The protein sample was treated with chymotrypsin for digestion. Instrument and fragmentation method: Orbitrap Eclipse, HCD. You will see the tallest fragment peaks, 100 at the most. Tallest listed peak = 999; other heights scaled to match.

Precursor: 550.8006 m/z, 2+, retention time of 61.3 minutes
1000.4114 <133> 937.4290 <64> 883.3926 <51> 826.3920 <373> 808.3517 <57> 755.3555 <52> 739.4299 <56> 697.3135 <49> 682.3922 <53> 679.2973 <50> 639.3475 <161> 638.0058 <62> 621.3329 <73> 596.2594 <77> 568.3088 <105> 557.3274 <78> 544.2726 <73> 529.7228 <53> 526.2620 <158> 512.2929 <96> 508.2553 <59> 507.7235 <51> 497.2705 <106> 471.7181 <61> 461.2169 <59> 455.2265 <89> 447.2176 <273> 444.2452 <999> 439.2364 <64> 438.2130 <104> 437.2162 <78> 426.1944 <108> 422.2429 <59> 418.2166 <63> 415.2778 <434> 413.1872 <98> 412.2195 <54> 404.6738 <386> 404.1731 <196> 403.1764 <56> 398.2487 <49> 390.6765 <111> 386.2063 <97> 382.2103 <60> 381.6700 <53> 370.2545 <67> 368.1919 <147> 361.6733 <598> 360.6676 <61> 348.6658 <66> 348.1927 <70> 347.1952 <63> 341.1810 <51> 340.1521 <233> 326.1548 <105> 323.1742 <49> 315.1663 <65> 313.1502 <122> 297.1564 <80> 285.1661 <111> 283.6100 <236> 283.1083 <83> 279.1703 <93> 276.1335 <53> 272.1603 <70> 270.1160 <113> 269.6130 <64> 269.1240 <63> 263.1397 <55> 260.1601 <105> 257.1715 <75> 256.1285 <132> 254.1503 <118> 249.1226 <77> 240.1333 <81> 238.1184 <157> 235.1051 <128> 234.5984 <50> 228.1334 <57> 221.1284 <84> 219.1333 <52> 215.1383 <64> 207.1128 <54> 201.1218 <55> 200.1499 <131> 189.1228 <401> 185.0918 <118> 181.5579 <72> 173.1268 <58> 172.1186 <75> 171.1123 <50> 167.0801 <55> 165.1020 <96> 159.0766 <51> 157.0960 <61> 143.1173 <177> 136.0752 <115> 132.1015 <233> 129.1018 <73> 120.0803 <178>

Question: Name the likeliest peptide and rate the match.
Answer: ASVGAASIPSAGL, 99%

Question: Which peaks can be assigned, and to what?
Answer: 132.1015 -> y1, 159.0766 -> b2, 171.1123 -> y2-H2O, 189.1228 -> y2, 228.1334 -> int. VGA, 238.1184 -> int. PSA-H2O, 240.1333 -> b3-H2O, 254.1503 -> int. ASI-H2O, 256.1285 -> int. PSA, 260.1601 -> y3, 272.1603 -> int. ASI, 297.1564 -> b4-H2O, 313.1502 -> int. PSAG, 315.1663 -> b4, 347.1952 -> y4, 368.1919 -> b5-H2O, 386.2063 -> b5, 439.2364 -> b6-H2O, 444.2452 -> y5, 526.2620 -> b7-H2O, 544.2726 -> b7, 557.3274 -> y6, 639.3475 -> b8-H2O

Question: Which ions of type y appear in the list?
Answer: y1, y2, y3, y4, y5 and y6.

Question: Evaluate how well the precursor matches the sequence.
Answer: The error is -0.6 ppm, given a calculated m/z of 550.8009.